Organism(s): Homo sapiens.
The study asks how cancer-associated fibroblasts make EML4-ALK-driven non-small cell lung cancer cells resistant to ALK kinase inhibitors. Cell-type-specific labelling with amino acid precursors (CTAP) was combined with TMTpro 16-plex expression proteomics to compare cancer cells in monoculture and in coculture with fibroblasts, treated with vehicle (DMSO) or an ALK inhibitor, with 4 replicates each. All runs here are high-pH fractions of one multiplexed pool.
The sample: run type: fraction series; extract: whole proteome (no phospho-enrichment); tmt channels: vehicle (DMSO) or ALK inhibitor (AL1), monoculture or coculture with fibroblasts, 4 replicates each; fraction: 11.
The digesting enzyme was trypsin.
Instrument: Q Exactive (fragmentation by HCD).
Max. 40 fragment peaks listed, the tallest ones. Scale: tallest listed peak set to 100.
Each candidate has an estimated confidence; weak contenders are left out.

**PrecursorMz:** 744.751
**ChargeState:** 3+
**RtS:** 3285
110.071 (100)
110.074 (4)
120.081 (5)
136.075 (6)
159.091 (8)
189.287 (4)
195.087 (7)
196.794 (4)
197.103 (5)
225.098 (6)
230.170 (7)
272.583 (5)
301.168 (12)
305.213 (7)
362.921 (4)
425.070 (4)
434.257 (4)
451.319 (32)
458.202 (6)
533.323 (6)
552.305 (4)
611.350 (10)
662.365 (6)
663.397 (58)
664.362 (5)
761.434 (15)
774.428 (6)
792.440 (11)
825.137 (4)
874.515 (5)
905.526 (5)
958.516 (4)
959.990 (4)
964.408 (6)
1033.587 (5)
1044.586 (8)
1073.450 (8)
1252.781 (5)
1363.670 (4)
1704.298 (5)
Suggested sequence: (+304.21)-LDEVITSHGAIEPDK(+304.21)
How sure: very high
Share of listed intensity explained: 70%
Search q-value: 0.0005
Protein match: Glycylpeptide N-tetradecanoyltransferase 2 (NMT2, O60551)
Taxon: Homo sapiens
Stretches of unproven order: L1-D2, T6-H8, G9-A10, P13-D14
Ions assigned: imm H (110.071) | int(HG) (195.087) | int(SH-CO) (197.103) | int(SH) (225.098) | cleaved tag (305.213) | y1 (451.319) | b2 (533.323) | b3 (662.365) | y3 (663.397) | b10++ (664.362) | b4 (761.434) | y4-H2O (774.428) | y4 (792.440) | b5 (874.515) | y5 (905.526) | y7 (1033.587) | b7-H2O (1044.586)